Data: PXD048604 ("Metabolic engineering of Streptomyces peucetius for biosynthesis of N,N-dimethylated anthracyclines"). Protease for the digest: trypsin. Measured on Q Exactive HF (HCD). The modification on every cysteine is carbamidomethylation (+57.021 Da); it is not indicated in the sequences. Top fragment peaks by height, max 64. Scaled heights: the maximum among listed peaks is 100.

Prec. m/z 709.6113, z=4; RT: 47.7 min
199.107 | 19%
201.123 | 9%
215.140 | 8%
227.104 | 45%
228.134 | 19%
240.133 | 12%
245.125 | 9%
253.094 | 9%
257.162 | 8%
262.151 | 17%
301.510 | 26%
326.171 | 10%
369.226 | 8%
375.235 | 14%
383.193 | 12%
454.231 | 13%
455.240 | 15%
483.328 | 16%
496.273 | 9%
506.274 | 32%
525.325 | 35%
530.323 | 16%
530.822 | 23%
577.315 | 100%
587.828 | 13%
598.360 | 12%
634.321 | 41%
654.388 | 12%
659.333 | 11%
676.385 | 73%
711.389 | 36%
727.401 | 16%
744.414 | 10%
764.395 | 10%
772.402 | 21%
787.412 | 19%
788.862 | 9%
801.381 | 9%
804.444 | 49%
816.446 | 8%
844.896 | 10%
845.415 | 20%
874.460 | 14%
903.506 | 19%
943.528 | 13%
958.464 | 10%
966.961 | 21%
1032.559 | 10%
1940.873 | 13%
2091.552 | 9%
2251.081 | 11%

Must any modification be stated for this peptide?
No, none to report.

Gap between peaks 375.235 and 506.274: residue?
The distance between the peaks is 131.039, which fits the residue mass of methionine (M), 131.040.

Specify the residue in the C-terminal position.
R = arginine.

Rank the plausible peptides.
{"KQIIDEFGTKEGDTGSPEVQVAMLSR": "99%"}

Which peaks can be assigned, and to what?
{"internal-PE-CO": 199.11, "internal-LS": 201.12, "internal-PE": 227.10, "internal-VQ": 228.13, "b2-NH3+": 240.13, "y2-NH3+": 245.13, "b2+": 257.16, "y2+": 262.15, "internal-PEV": 326.17, "y3+": 375.24, "internal-PEVQ": 454.23, "b4+": 483.33, "y4+": 506.27, "y5+": 577.32, "b5+": 598.36, "y6+": 676.39, "b6+": 727.40, "y7-NH3+": 787.41, "b15-H2O++": 801.38, "y7+": 804.44, "b16-H2O++": 844.90, "b16-NH3++": 845.42, "b7+": 874.46, "y8+": 903.51, "b18-NH3++": 958.46, "b18++": 966.96, "y9+": 1032.56}